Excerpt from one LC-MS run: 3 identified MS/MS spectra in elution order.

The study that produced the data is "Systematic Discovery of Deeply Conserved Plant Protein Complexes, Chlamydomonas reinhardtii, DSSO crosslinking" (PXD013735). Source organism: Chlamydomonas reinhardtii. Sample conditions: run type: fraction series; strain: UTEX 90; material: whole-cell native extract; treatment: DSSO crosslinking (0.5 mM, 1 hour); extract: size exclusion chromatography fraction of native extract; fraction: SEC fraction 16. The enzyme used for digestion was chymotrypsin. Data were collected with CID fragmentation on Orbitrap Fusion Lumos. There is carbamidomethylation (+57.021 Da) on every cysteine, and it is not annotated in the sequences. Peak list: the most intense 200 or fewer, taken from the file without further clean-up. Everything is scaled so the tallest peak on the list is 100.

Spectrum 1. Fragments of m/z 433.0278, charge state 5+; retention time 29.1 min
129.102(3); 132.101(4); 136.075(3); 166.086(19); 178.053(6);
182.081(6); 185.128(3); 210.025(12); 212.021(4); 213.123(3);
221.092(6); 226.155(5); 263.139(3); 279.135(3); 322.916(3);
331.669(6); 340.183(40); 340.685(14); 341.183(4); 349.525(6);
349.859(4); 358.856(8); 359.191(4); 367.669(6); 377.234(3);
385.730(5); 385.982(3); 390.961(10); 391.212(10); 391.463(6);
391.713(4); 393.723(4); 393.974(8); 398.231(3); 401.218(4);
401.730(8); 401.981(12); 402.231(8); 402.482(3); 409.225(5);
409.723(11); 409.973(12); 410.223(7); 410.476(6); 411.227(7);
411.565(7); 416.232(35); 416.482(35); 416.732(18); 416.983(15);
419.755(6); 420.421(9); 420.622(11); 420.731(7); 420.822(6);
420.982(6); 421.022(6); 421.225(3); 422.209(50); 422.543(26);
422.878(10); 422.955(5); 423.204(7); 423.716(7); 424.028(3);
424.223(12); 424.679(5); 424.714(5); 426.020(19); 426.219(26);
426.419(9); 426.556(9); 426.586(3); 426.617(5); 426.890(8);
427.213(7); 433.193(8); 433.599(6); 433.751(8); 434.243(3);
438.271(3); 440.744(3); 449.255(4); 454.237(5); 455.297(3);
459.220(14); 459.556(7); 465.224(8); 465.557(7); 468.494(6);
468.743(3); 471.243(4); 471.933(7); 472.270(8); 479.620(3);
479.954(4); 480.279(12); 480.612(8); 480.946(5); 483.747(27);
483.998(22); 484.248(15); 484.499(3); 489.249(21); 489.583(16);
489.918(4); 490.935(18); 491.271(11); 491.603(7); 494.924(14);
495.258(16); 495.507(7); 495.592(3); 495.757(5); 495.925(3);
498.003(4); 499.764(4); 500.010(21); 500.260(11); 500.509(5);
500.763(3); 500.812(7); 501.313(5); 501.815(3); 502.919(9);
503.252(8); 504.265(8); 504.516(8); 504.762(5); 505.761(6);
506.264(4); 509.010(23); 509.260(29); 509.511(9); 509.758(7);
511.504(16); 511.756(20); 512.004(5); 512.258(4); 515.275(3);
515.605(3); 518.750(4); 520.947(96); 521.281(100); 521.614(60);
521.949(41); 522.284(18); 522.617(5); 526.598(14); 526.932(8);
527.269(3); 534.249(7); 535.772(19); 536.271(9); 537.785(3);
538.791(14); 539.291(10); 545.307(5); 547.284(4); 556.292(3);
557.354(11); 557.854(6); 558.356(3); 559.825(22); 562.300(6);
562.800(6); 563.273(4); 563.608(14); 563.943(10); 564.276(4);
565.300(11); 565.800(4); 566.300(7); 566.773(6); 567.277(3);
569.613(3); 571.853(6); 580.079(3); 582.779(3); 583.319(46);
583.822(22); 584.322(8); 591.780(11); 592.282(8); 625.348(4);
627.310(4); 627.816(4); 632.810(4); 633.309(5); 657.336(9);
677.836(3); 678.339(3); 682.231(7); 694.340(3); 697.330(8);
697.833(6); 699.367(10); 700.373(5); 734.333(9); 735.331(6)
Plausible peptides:
1. KTPKEAIEGHYIDKKCPF | fairly confident
Molecular formula: C98H153N25O28S; Monoisotopic mass: 2160.1038 Da
Explained peaks: 136.075 -> Y immonium | 166.086 -> y1 | 213.123 -> b2-NH3 | 263.139 -> y2 | 331.669 -> y5-NH3^2 | 340.183 -> y5^2 | 340.685 -> y5^2 iso1 | 341.183 -> y5^2 iso2 | 422.209 -> y10^3 | 422.543 -> y10^3 iso1 | 422.878 -> y10^3 iso2 | 438.271 -> b4-NH3 | 440.744 -> b8-NH3^2 | 449.255 -> b8^2 | 454.237 -> y7^2 | 455.297 -> b4 | 465.224 -> y11^3 | 465.557 -> y11^3 iso1 | 494.924 -> b13^3 | 495.258 -> b13^3 iso1 | 495.592 -> b13^3 iso2 | 495.925 -> b13^3 iso3 | 502.919 -> y12^3 | 503.252 -> y12^3 iso1 | 526.598 -> y13^3 | 526.932 -> y13^3 iso1 | 527.269 -> y13^3 iso2 | 535.772 -> y8^2 | 536.271 -> y8^2 iso1 | 537.785 -> b10-NH3^2 | 569.613 -> y14^3 | 632.810 -> y10^2 | 633.309 -> y10^2 iso1 | 697.330 -> y11^2 | 697.833 -> y11^2 iso1

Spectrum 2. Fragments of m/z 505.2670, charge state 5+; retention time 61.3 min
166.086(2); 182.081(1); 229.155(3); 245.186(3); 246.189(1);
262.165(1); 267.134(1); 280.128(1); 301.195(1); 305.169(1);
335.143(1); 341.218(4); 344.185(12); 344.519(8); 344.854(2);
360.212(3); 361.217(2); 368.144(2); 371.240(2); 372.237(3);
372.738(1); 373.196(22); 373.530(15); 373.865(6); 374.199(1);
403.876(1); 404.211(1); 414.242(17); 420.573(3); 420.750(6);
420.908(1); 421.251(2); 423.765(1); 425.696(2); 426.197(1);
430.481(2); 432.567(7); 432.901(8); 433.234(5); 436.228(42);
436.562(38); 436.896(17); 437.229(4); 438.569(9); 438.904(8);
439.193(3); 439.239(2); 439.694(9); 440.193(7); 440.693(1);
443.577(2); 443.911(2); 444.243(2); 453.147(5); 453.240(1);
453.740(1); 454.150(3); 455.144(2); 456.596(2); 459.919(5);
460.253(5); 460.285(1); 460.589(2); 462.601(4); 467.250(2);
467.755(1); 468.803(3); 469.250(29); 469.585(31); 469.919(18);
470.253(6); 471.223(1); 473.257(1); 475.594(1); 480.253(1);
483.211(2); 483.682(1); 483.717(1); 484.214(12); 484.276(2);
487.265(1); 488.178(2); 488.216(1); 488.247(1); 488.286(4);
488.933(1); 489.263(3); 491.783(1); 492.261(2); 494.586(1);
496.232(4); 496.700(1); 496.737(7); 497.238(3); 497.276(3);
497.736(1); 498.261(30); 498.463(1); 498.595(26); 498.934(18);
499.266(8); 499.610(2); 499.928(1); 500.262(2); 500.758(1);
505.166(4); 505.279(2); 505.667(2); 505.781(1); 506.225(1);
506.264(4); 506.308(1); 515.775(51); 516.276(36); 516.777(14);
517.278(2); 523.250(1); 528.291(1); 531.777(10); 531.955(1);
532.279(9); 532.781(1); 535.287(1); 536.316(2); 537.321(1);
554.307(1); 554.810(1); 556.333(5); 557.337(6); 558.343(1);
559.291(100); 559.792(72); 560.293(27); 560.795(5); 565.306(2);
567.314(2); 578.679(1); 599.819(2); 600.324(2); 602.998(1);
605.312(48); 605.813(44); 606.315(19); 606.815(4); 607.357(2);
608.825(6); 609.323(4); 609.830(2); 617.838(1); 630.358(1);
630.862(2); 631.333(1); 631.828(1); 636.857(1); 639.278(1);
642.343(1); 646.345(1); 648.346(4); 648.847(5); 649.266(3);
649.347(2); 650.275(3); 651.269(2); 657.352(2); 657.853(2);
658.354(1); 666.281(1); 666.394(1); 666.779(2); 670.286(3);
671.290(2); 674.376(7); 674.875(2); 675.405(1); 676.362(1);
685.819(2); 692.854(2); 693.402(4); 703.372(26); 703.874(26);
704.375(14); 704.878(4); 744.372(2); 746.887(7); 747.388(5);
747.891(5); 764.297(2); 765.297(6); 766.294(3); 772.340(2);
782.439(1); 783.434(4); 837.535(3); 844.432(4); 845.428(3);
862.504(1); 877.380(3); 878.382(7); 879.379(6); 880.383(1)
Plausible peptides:
1. RTRFPQFEFPVSPGKPGQRSGF | fairly confident
Molecular formula: C116H172N34O30; Monoisotopic mass: 2521.2979 Da
Explained peaks: 166.086 -> y1 | 344.185 -> y10^3 | 344.519 -> y10^3 iso1 | 344.854 -> y10^3 iso2 | 373.196 -> y11^3 | 373.530 -> y11^3 iso1 | 373.865 -> y11^3 iso2 | 374.199 -> y11^3 iso3 | 403.876 -> b9^3 | 404.211 -> b9^3 iso1 | 436.228 -> b10^3 | 436.562 -> b10^3 iso1 | 436.896 -> b10^3 iso2 | 437.229 -> b10^3 iso3 | 438.569 -> y13^3 | 438.904 -> y13^3 iso1 | 439.239 -> internal PGQR | 469.250 -> b11^3 | 469.585 -> b11^3 iso1 | 469.919 -> b11^3 iso2 | 470.253 -> b11^3 iso3 | 498.261 -> b12^3 | 498.595 -> b12^3 iso1 | 498.934 -> b12^3 iso2 | 499.266 -> b12^3 iso3 | 515.775 -> y10^2 | 516.276 -> y10^2 iso1 | 516.777 -> y10^2 iso2 | 517.278 -> y10^2 iso3 | 531.777 -> b8^2 | 532.279 -> b8^2 iso1 | 532.781 -> b8^2 iso2 | 559.291 -> y11^2 | 559.792 -> y11^2 iso1 | 560.293 -> y11^2 iso2 | 560.795 -> y11^2 iso3 | 565.306 -> internal PGKPGQ | 599.819 -> y12-H2O^2 | 605.312 -> b9^2 | 605.813 -> b9^2 iso1 | 606.315 -> b9^2 iso2 | 606.815 -> b9^2 iso3 | 608.825 -> y12^2 | 609.323 -> y12^2 iso1 | 609.830 -> y12^2 iso2 | 631.333 -> precursor^4 | 648.346 -> y13-H2O^2 | 648.847 -> y13-H2O^2 iso1 | 649.347 -> y13-H2O^2 iso2 | 657.352 -> y13^2 | 657.853 -> y13^2 iso1 | 658.354 -> y13^2 iso2 | 703.372 -> b11^2 | 703.874 -> b11^2 iso1 | 704.375 -> b11^2 iso2 | 704.878 -> b11^2 iso3 | 746.887 -> b12^2 | 747.388 -> b12^2 iso1 | 747.891 -> b12^2 iso2

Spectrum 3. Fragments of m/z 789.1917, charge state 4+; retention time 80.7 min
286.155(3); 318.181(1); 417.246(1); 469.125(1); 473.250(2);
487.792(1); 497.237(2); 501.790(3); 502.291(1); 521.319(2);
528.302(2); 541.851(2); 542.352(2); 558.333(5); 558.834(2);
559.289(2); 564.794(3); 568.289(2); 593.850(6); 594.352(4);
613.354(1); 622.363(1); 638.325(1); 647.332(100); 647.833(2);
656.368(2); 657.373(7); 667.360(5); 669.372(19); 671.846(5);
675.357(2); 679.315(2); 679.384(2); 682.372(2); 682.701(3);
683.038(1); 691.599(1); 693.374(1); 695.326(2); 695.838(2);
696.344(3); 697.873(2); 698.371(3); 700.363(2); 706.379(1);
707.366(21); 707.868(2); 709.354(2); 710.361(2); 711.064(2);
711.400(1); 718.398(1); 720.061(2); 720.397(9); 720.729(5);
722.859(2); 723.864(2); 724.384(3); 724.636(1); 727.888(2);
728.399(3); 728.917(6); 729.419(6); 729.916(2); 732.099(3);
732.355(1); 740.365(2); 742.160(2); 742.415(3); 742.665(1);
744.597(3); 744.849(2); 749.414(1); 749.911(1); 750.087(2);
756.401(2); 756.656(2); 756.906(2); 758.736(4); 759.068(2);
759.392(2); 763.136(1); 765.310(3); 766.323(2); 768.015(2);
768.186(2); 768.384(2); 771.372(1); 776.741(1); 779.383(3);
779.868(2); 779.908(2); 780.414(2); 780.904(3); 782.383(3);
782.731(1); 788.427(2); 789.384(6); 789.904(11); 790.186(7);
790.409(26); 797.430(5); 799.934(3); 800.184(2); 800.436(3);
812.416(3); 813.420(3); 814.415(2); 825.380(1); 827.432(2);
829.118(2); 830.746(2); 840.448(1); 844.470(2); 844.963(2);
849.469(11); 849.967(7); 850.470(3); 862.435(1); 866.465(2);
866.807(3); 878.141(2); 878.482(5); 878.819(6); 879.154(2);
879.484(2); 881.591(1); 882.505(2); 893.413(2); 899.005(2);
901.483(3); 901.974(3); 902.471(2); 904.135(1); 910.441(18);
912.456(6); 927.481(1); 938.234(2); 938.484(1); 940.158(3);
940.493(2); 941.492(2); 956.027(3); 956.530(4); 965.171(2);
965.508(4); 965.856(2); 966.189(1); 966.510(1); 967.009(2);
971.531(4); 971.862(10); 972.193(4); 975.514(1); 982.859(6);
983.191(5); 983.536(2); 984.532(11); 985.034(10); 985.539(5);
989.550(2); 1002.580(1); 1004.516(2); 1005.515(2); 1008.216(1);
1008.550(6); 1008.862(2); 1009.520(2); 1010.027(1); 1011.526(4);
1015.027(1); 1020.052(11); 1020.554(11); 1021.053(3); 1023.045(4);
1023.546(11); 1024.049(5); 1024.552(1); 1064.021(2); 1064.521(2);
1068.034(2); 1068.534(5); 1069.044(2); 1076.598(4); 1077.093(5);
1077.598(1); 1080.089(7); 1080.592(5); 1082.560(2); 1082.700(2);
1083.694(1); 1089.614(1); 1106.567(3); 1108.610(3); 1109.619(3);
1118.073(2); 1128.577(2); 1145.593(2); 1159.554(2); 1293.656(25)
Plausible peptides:
1. IKAAHPGLDVIAGNVVTGAQARRLIEAGADGL | fairly confident
Molecular formula: C137H233N43O42; Monoisotopic mass: 3152.7418 Da
Explained peaks: 501.790 -> b10^2 | 502.291 -> b10^2 iso1 | 521.319 -> b5 | 558.333 -> b11^2 | 558.834 -> b11^2 iso1 | 593.850 -> b12^2 | 594.352 -> b12^2 iso1 | 613.354 -> b13-H2O^2 | 622.363 -> b13^2 | 679.384 -> b14^2 | 720.397 -> b15-NH3^2 | 728.917 -> b15^2 | 729.419 -> b15^2 iso1 | 729.916 -> b15^2 iso2 | 749.414 -> y15^2 | 749.911 -> y15^2 iso1 | 799.934 -> y16^2 | 800.436 -> y16^2 iso1 | 840.448 -> y9-H2O | 849.469 -> y17^2 | 849.967 -> y17^2 iso1 | 850.470 -> y17^2 iso2 | 878.482 -> y27^3 | 878.819 -> y27^3 iso1 | 879.154 -> y27^3 iso2 | 879.484 -> y27^3 iso3 | 899.005 -> y18^2 | 956.027 -> y19^2 | 956.530 -> y19^2 iso1 | 971.531 -> y30^3 | 971.862 -> y30^3 iso1 | 972.193 -> y30^3 iso2 | 984.532 -> y20^2 | 985.034 -> y20^2 iso1 | 985.539 -> y20^2 iso2 | 1002.580 -> b10 | 1008.216 -> b31^3 | 1020.052 -> y21^2 | 1020.554 -> y21^2 iso1 | 1021.053 -> y21^2 iso2 | 1076.598 -> y22^2 | 1077.093 -> y22^2 iso1 | 1077.598 -> y22^2 iso2